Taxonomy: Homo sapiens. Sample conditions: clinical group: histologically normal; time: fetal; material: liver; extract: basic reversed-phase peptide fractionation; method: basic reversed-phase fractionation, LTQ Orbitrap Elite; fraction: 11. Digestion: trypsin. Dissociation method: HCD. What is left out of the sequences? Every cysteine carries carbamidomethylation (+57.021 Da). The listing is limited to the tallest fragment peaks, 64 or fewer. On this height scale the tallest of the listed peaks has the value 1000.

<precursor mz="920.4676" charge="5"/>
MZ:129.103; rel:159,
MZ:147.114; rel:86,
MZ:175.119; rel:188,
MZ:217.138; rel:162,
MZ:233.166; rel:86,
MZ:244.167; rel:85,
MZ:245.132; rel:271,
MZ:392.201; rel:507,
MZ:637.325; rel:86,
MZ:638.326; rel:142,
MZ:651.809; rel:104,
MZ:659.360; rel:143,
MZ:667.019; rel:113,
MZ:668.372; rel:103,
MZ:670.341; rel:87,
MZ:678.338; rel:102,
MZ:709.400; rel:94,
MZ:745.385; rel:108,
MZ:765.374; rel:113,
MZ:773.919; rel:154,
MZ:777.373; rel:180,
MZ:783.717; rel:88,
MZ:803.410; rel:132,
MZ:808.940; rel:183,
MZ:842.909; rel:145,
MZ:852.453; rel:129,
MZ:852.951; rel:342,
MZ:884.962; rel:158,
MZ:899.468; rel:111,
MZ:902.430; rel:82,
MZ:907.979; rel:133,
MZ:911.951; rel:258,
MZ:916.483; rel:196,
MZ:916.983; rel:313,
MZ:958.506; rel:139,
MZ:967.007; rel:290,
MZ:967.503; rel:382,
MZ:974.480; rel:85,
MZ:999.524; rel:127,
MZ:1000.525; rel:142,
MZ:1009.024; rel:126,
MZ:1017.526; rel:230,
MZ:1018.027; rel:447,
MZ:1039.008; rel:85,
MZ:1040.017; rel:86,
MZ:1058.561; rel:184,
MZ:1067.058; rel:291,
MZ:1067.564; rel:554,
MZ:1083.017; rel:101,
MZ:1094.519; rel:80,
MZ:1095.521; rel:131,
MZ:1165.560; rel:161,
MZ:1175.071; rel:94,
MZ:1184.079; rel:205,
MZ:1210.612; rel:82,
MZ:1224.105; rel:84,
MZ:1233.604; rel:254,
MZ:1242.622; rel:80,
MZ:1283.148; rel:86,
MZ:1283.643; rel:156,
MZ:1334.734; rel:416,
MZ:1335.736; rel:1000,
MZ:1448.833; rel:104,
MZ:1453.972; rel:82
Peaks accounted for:
* 175.119 = y(1) +R
* 659.360 = y(12) 2+
* 808.940 = y(15) 2+ +AEV
* 852.453 = y(16) 2+ +S
* 916.483 = y(17) 2+ +Q
* 967.007 = y(18) 2+ +T
* 1017.526 = y(19) 2+ +T
* 1067.058 = y(20) 2+ +V
* 974.480 = b(15) 2+
* 1039.008 = b(16) 2+ +E
* 907.979 = y(17)-NH3 2+
* 958.506 = y(18)-NH3 2+
* 1009.024 = y(19)-NH3 2+
* 1058.561 = y(20)-NH3 2+
* 1175.071 = b(19)-NH3 2+
* 1224.105 = b(20)-H2O 2+
* 852.951 = y(16) 2+ isotope
* 916.983 = y(17) 2+ isotope
* 967.503 = y(18) 2+ isotope
* 1018.027 = y(19) 2+ isotope
* 1067.564 = y(20) 2+ isotope
Best hit: KNREELDKYWSQQIEESTTVVTTQSAEVGAAETTLTELRR via the M+1 peak
Chance of being right: 85%
Next best: nothing close
Modifications: none; Calculated mass: 4596.2944 Da; Backbone bonds with an ion: 10 of 39; Protein's organism: Homo sapiens; Stretches of unproven order: K1-E15, S17-V20, A26-V28, G29-R39